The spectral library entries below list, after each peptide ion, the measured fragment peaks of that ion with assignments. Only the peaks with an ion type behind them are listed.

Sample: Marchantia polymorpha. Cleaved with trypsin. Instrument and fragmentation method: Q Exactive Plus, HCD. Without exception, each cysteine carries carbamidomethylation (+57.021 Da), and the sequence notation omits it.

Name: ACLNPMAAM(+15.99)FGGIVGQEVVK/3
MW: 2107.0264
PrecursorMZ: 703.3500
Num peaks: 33
102.055 12 Imm-E
104.053 9 Imm-M
120.081 100 Imm-F
129.102 25 y1-H2O
130.086 20 y1-NH3
133.043 15 Imm-C(cam)
143.118 11 int(GI-CO)
147.112 31 y1
171.113 9 int(GI)
185.164 51 int(IV-CO)
200.139 34 int(LN-CO)
204.079 12 a2
213.159 45 int(IV)
228.134 31 int(LN)
232.074 72 b2
246.180 14 y2
274.121 14 int(CL)
300.135 14 int(PMA)
345.157 23 b3
388.162 16 int(CLN)
414.193 17 int(VGQE)
459.200 21 b4
659.371 67 y6
758.320 10 b7
758.439 70 y7
825.405 13 y16++
825.911 17 y16++ isotope
829.356 19 b8
928.548 30 y9
976.395 14 b9
985.562 43 y10
1132.619 23 y11
1237.502 12 b12
Confidence: secure

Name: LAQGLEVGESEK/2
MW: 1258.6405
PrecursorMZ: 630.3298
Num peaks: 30
101.071 61 Imm-Q
102.055 14 Imm-E
129.102 35 y1-H2O
130.086 14 y1-NH3
143.118 34 int(GL-CO)
147.113 32 y1
157.133 53 a2
171.112 35 int(GL)
185.128 42 b2
186.087 21 int(QG)
200.101 14 int(AQ)
215.138 14 int(LE-CO)
243.133 7 int(LE)
257.124 11 int(AQG)
299.169 18 int(QGL)
313.186 10 b3
363.187 36 y3
370.209 13 b4
529.260 81 y10-H2O++
538.266 10 y10++
549.252 72 y5
573.786 8 y11++
621.318 10 p-H2O++
648.318 51 y6
759.345 9 y7-H2O
777.355 43 y7
890.437 21 y8
947.464 100 y9
1058.499 31 y10-NH3
1075.517 19 y10
Confidence: secure

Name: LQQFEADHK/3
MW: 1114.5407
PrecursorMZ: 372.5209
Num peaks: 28
101.071 22 Imm-Q
102.055 49 Imm-E
110.071 46 Imm-H
120.081 100 Imm-F
129.102 37 y1-H2O
130.086 20 y1-NH3
147.113 48 y1
225.123 15 b2-NH3
242.149 38 b2
253.093 15 int(DH)
257.124 8 int(QQ)
266.161 25 y2-H2O
277.118 8 int(FE)
284.171 72 y2
291.136 11 y5-H2O++
324.129 17 int(ADH)
370.208 26 b3
399.198 14 y3
428.701 10 y7-H2O++
429.193 26 y7-NH3++
452.224 12 y4-H2O
453.173 7 int(EADH)
470.235 48 y4
492.728 16 y8-H2O++
493.222 24 y8-NH3++
581.267 18 y5-H2O
599.278 24 y5
746.341 16 y6
Confidence: secure

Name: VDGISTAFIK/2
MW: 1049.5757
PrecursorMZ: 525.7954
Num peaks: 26
120.080 15 Imm-F
129.102 12 y1-H2O
130.086 9 y1-NH3
143.117 22 int(GI-CO)
147.113 18 y1
171.112 6 int(GI)
173.129 5 int(IS-CO)
187.107 44 a2
201.123 6 int(IS)
215.102 57 b2
240.133 8 int(GIS-H2O)
242.113 7 int(STA-H2O)
258.144 6 int(GIS)
260.123 8 int(STA)
260.196 17 y2
272.123 47 b3
320.160 3 int(TAF)
407.191 18 int(STAF)
407.266 17 y3
478.303 10 y4
579.349 11 y5
666.381 100 y6
779.463 9 y7
836.486 72 y8
933.493 5 y9-H2O
951.512 61 y9
Confidence: secure

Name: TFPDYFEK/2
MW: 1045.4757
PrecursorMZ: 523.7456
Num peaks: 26
102.055 1 Imm-E
120.081 18 Imm-F
129.102 6 y1-H2O
130.086 4 y1-NH3
136.075 4 Imm-Y
147.113 7 y1
185.092 2 int(PD-CO)
213.086 10 int(PD)
221.128 100 a2
249.122 9 b2
258.144 3 y2-H2O
276.155 4 y2
277.117 2 int(FE)
283.144 2 int(YF-CO)
311.137 2 int(YF)
376.149 15 int(PDY)
399.686 24 y6++
423.222 7 y3
426.163 1 int(DYF)
440.179 1 int(YFE)
586.285 13 y4
624.263 3 b5
652.261 6 int(PDYFE)
701.313 10 y5
780.351 2 y6-H2O
798.365 48 y6
Confidence: secure